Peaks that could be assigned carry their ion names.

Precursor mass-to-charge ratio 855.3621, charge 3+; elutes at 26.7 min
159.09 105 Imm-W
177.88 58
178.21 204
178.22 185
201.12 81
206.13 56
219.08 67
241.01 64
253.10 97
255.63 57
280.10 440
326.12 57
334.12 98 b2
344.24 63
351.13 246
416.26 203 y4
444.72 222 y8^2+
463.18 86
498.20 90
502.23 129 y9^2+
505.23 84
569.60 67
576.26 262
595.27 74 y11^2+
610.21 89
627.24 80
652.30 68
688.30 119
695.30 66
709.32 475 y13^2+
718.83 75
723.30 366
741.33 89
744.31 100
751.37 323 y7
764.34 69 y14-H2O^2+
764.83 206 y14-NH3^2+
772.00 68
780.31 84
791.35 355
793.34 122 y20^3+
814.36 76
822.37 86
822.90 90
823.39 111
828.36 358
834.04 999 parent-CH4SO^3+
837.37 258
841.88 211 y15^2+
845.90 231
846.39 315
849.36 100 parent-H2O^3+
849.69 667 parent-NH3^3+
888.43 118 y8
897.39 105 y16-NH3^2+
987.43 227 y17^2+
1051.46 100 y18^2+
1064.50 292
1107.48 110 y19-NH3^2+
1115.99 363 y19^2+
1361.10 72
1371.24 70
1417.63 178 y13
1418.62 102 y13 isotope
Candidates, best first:
1) WM[Oxidation]EQYQHQPMADDHGYDAVAR - 98%
Mods: oxidation on M2; Chemical formula: C110H154N32O36S2; Mass error: -0.0 ppm; Measured neutral mass: 2563.064 Da; Stretches of unproven order: Y5-Q6, H7-Q8, P9-M10, A11-D12, G15-D17, A18-R21

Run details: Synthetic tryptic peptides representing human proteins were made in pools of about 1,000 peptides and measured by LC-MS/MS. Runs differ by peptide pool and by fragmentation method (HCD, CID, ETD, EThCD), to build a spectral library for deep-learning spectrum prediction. Tandem mass spectra were obtained on Orbitrap Fusion ETD by means of HCD fragmentation. Material: synthetic peptides.